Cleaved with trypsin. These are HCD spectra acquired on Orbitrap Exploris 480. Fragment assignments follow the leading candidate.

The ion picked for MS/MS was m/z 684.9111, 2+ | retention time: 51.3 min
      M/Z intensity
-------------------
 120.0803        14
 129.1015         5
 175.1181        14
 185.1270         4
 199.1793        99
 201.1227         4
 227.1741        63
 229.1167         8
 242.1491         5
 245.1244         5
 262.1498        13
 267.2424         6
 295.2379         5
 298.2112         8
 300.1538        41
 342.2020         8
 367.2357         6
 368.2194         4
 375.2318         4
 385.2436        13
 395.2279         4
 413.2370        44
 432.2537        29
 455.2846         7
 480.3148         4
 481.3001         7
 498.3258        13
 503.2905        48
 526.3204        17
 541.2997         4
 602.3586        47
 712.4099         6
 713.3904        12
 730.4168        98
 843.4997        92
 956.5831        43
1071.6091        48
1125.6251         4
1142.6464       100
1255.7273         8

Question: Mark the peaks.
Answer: {"175.1181": "y1+", "262.1498": "y2+", "375.2318": "y3+", "432.2537": "y4+", "503.2905": "y5+", "602.3586": "y6+", "730.4168": "y7+", "843.4997": "y8+", "956.5831": "y9+", "1071.6091": "y10+", "1142.6464": "y11+", "1255.7273": "y12+", "227.1741": "b2+", "298.2112": "b3+", "413.2370": "b4+", "526.3204": "b5+", "245.1244": "y2-NH3+", "712.4099": "y7-H2O+", "713.3904": "y7-NH3+", "1125.6251": "y11-NH3+", "395.2279": "b4-H2O+", "199.1793": "a2+", "385.2436": "a4+", "498.3258": "a5+", "185.1270": "int. LA", "201.1227": "int. IS", "229.1167": "int. DL", "242.1491": "int. LQ", "300.1538": "int. LAD", "342.2020": "int. DLL"}

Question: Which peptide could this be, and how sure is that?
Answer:
1. LLADLLQVAGISR (99%)

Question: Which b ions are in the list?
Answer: b2, b3, b4 and b5.